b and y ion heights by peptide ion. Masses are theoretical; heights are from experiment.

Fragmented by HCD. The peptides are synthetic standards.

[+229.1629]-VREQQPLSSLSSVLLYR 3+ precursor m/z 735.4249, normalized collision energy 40
175.119 Th / 97 <y1>
243.174 Th / 10 <b2²⁺>
307.695 Th / 17 <b3²⁺>
329.239 Th / 17 <b1>
338.182 Th / 19 <y2>
371.724 Th / 41 <b4²⁺>
435.753 Th / 100 <b5²⁺>
451.266 Th / 21 <y3>
484.280 Th / 98 <b6²⁺>
540.822 Th / 53 <b7²⁺>
564.350 Th / 32 <y4>
584.338 Th / 48 <b8²⁺>
614.382 Th / 31 <b3>
619.361 Th / 23 <y11²⁺>
627.854 Th / 66 <b9²⁺>
663.419 Th / 16 <y5>
684.396 Th / 28 <b10²⁺>
727.912 Th / 34 <b11²⁺>
742.441 Th / 32 <b4>
750.451 Th / 37 <y6>
771.428 Th / 31 <b12²⁺>
837.483 Th / 81 <y7>
870.500 Th / 34 <b5>
950.567 Th / 23 <y8>
1015.578 Th / 9 <b16²⁺>
1037.599 Th / 28 <y9>
1124.631 Th / 75 <y10>
1237.715 Th / 20 <y11>
1334.768 Th / 30 <y12>

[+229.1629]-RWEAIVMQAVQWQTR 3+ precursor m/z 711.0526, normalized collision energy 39
175.119 Th / 46 <y1>
193.639 Th / 4 <b1²⁺>
276.167 Th / 13 <y2>
286.679 Th / 2 <b2²⁺>
351.200 Th / 47 <b3²⁺>
386.271 Th / 8 <b1>
386.719 Th / 63 <b4²⁺>
404.225 Th / 19 <y3>
443.261 Th / 92 <b5²⁺>
492.795 Th / 100 <b6²⁺>
558.315 Th / 46 <b7²⁺>
572.351 Th / 2 <b2>
574.287 Th / 3 <y9²⁺>
590.305 Th / 40 <y4>
622.345 Th / 72 <b8²⁺>
657.863 Th / 39 <b9²⁺>
707.397 Th / 9 <b10²⁺>
718.363 Th / 56 <y5>
771.427 Th / 9 <b11²⁺>
772.430 Th / 31 <b4>
817.432 Th / 42 <y6>
885.514 Th / 38 <b5>
888.469 Th / 53 <y7>
979.019 Th / 3 <b14²⁺>
984.583 Th / 23 <b6>
1016.527 Th / 31 <y8>
1115.623 Th / 12 <b7>
1147.568 Th / 22 <y9>
1243.682 Th / 3 <b8>
1246.636 Th / 7 <y10>
1314.719 Th / 4 <b9>

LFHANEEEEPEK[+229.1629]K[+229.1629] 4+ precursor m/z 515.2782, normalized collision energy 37
320.548 Th / 11 <y4³⁺>
356.674 Th / 1 <b6²⁺>
367.270 Th / 15 <y2²⁺>
376.276 Th / 8 <y1>
398.219 Th / 8 <b3>
421.196 Th / 1 <b7²⁺>
431.792 Th / 16 <y3²⁺>
469.256 Th / 5 <b4>
480.318 Th / 100 <y4²⁺>
544.839 Th / 12 <y5²⁺>
583.299 Th / 4 <b5>
609.361 Th / 11 <y6²⁺>
673.882 Th / 1 <y7²⁺>
712.341 Th / 8 <b6>
841.384 Th / 7 <b7>
970.427 Th / 5 <b8>

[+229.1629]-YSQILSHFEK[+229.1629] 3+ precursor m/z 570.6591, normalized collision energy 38
376.276 Th / 59 <y1>
393.234 Th / 7 <b1>
395.226 Th / 32 <y4²⁺>
438.742 Th / 11 <y5²⁺>
480.266 Th / 8 <b2>
495.285 Th / 3 <y6²⁺>
505.318 Th / 66 <y2>
529.795 Th / 6 <b7²⁺>
608.324 Th / 72 <b3>
652.387 Th / 100 <y3>
659.372 Th / 3 <y9²⁺>
667.851 Th / 3 <b9²⁺>
721.408 Th / 60 <b4>
789.446 Th / 17 <y4>
834.492 Th / 35 <b5>
876.478 Th / 23 <y5>
921.524 Th / 34 <b6>
989.562 Th / 6 <y6>

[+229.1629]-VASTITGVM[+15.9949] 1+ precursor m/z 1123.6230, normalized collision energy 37
166.053 Th / 13 <y1>
265.122 Th / 4 <y2>
329.239 Th / 63 <b1>
400.276 Th / 54 <b2>
423.191 Th / 2 <y4>
487.308 Th / 64 <b3>
588.355 Th / 100 <b4>
701.440 Th / 49 <b5>
802.487 Th / 34 <b6>
859.509 Th / 45 <b7>
958.577 Th / 14 <b8>

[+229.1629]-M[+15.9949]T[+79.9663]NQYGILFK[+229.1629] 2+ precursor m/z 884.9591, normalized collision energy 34
376.276 Th / 100 <y1>
377.206 Th / 30 <b1>
523.344 Th / 80 <y2>
558.220 Th / 14 <b2>
636.428 Th / 76 <y3>
672.263 Th / 4 <b3>
749.512 Th / 16 <y4>
800.321 Th / 10 <b4>
806.534 Th / 73 <y5>
963.384 Th / 6 <b5>
969.597 Th / 48 <y6>
1097.656 Th / 18 <y7>
1133.490 Th / 7 <b7>
1211.699 Th / 67 <y8>
1246.574 Th / 3 <b8>

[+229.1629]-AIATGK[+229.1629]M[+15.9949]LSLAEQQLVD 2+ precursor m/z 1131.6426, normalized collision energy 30
233.113 Th / 2 <y2>
301.207 Th / 12 <b1>
414.291 Th / 17 <b2>
474.256 Th / 3 <y4>
485.328 Th / 12 <b3>
586.376 Th / 7 <b4>
602.314 Th / 2 <y5>
630.891 Th / 5 <b8²⁺>
643.398 Th / 2 <b5>
674.407 Th / 9 <b9²⁺>
730.949 Th / 15 <b10²⁺>
766.468 Th / 19 <b11²⁺>
830.989 Th / 27 <b12²⁺>
895.018 Th / 39 <b13²⁺>
959.048 Th / 100 <b14²⁺>
1000.656 Th / 7 <b6>
1015.590 Th / 87 <b15²⁺>
1065.124 Th / 48 <b16²⁺>
1147.691 Th / 3 <b7>
1260.775 Th / 4 <b8>
1347.807 Th / 3 <b9>
1460.891 Th / 4 <b10>
1531.928 Th / 3 <b11>
1660.971 Th / 4 <b12>

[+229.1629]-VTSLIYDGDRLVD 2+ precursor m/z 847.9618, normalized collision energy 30
233.113 Th / 4 <y2>
329.239 Th / 43 <b1>
430.286 Th / 13 <b2>
502.298 Th / 35 <y4>
517.318 Th / 14 <b3>
630.402 Th / 20 <b4>
674.347 Th / 100 <y6>
675.367 Th / 50 <b10²⁺>
731.909 Th / 25 <b11²⁺>
743.486 Th / 29 <b5>
781.443 Th / 91 <b12²⁺>
789.374 Th / 7 <y7>
906.550 Th / 14 <b6>
952.437 Th / 11 <y8>
1021.577 Th / 66 <b7>
1065.521 Th / 10 <y9>
1178.605 Th / 5 <y10>
1193.625 Th / 17 <b9>
1265.637 Th / 9 <y11>
1366.685 Th / 26 <y12>